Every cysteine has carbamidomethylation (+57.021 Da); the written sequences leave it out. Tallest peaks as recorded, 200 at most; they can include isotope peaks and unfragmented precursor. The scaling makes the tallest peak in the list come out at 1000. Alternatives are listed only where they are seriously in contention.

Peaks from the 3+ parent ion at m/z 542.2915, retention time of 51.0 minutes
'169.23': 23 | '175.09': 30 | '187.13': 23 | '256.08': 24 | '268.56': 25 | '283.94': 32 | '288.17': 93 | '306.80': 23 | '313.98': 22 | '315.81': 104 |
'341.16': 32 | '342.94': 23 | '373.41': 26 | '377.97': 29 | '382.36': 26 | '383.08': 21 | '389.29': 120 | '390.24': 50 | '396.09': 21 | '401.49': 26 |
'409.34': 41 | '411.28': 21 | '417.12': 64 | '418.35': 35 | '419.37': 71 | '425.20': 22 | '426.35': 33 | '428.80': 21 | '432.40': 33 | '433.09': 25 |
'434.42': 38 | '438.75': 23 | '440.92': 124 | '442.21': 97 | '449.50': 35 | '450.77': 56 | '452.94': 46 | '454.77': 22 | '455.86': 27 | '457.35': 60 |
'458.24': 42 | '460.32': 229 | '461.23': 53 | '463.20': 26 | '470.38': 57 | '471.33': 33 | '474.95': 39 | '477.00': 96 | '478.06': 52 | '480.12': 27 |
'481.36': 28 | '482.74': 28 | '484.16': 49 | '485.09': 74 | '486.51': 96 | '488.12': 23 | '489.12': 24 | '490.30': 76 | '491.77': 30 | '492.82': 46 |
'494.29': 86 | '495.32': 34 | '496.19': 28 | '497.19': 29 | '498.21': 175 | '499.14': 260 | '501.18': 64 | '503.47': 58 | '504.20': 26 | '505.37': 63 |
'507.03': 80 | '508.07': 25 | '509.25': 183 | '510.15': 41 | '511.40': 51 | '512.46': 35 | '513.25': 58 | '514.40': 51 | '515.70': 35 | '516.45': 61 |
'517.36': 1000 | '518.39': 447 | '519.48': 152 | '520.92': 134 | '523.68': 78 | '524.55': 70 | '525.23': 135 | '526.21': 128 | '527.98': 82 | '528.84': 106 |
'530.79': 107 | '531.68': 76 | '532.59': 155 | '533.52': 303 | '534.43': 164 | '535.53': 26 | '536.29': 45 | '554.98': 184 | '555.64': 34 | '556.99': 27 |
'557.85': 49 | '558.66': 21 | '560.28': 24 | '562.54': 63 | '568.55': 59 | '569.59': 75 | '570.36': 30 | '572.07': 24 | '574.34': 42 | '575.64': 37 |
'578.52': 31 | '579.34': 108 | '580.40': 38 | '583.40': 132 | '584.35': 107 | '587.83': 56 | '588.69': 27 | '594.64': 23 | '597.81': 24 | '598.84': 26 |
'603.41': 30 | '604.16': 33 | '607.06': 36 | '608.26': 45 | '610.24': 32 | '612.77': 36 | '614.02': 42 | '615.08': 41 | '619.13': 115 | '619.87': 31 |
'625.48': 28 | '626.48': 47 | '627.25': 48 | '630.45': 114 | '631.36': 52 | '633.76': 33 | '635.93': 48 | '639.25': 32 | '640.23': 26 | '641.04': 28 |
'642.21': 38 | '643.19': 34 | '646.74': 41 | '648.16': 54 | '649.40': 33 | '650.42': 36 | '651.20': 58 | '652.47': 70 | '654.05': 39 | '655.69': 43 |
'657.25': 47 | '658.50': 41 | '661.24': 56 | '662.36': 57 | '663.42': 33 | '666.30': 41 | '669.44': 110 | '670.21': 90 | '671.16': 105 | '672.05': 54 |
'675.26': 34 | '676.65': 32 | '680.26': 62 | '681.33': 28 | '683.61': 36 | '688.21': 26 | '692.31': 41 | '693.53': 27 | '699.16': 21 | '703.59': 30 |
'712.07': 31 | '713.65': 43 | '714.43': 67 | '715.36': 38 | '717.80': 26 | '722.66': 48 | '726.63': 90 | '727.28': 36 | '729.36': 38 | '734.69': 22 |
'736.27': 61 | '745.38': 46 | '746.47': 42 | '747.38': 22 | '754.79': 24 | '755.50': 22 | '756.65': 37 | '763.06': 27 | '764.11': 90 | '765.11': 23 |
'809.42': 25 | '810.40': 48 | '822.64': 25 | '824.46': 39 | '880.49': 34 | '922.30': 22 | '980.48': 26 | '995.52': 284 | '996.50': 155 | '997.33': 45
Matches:
1) KGMYVTEADIGATLR	firm, 99%
Calculated mass: 1623.8290 Da; Share of listed intensity explained: 29%; Cleavages seen: 8 of 14; Precursor neutral mass: 1623.853 Da
Matched peaks:
m/z 288.17: y2
m/z 315.81: y6++
m/z 389.29: y3
m/z 440.92: b8++
m/z 460.32: y4
m/z 461.23: y4 isotope
m/z 498.21: b9++
m/z 517.36: y5
m/z 518.39: y5 isotope
m/z 554.98: b10++
m/z 579.34: b5
m/z 580.40: b5 isotope
m/z 583.40: b11++
m/z 619.13: b12++
m/z 630.45: y6
m/z 631.36: y6 isotope
m/z 669.44: b13++
m/z 809.42: b7
m/z 880.49: b8
m/z 995.52: b9
m/z 996.50: b9 isotope

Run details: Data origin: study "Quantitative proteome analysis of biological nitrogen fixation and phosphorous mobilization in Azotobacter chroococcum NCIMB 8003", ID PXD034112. Conditions of this sample: organism: Azotobacter chroococcum; strain: NCIMB 8003; material: cells. The proteins underwent trypsin digestion. Acquired on Orbitrap Fusion with CID. The fragment scans are low resolution (about ±0.5 m/z).